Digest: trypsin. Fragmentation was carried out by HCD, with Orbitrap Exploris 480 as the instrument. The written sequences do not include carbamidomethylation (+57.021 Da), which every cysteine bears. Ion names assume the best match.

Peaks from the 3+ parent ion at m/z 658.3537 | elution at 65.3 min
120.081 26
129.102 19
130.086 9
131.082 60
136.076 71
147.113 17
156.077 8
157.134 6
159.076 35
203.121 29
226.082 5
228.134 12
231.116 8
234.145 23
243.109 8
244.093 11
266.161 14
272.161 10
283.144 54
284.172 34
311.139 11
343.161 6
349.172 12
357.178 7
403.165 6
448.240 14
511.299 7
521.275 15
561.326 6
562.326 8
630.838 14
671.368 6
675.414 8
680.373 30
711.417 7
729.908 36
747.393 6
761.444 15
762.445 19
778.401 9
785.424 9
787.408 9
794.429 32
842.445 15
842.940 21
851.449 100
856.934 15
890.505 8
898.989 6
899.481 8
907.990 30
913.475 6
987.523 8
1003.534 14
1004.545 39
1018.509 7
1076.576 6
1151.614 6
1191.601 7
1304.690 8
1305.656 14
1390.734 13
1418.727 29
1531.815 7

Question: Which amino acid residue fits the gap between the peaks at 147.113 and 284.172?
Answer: The difference is 137.059, which corresponds to histidine (H), residue mass 137.059.

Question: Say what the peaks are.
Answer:
y1-H2O 129.10
y1-NH3 130.09
a2 131.08
imm(Y) 136.08
y1 147.11
b2 159.08
int(NE-H2O) 226.08
int(IN) 228.13
int(NE) 244.09
y2-H2O 266.16
b3 272.16
y2 284.17
int(NEV) 343.16
int(INE) 357.18
y4 511.30
y10++ 630.84
y11-H2O++ 671.37
y11++ 680.37
y6 711.42
y12++ 729.91
y13-H2O++ 785.42
y13++ 794.43
y14-H2O++ 842.45
y14-NH3++ 842.94
y14++ 851.45
y15-H2O++ 898.99
y15-NH3++ 899.48
y15++ 907.99

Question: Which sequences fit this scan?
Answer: SAINEVVTREYTVNLHK
Posterior probability: 99%
Other contenders: none found